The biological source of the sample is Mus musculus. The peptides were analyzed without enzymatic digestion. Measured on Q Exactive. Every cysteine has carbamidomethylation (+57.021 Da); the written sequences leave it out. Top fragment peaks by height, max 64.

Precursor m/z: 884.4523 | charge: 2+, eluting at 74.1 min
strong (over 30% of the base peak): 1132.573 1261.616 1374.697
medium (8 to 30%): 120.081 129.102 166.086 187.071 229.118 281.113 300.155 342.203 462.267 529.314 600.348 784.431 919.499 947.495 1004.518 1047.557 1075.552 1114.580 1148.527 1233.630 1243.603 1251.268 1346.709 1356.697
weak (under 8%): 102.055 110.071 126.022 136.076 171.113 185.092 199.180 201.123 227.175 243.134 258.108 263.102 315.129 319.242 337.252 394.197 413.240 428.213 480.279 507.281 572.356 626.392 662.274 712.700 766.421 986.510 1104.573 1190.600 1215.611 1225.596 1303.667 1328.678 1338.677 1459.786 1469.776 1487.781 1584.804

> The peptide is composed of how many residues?
Residue count: 17.

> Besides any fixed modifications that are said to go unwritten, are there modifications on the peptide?
Nope.

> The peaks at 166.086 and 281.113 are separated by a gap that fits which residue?
Taking the difference yields 115.027, in agreement with aspartate (D), residue mass 115.027.

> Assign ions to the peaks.
166.09 y1 +F; 281.11 y2 +D; 394.20 y3 +L; 507.28 y4 +L; 171.11 b2 +LG; 529.31 b5 +TTR; 600.35 b6 +A; 784.43 b8 +PS; 947.50 b9 +Y; 1004.52 b10 +G; 1075.55 b11 +A; 1132.57 b12 +G; 1261.62 b13 +E; 1374.70 b14 +L; 1487.78 b15 +L; 263.10 y2-18; 766.42 b8-18; 986.51 b10-18; 1243.60 b13-18; 1356.70 b14-18; 1469.78 b15-18; 1584.80 b16-18; 919.50 a9; 1047.56 a11; 1104.57 a12; 1346.71 a14; 1459.79 a15; 185.09 internal PS; 187.07 internal GE; 199.18 internal LL-28; 201.12 internal LD-28; 227.18 internal LL; 229.12 internal LD; 243.13 internal EL; 258.11 internal AGE; 300.16 internal GEL; 315.13 internal GAGE; 342.20 internal LLD; 413.24 internal GELL; 102.06 E immonium; 120.08 F immonium; 136.08 Y immonium

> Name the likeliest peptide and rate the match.
LGTTRAPSYGAGELLDF, probability 99%

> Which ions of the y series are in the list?
y1, y2, y3 and y4.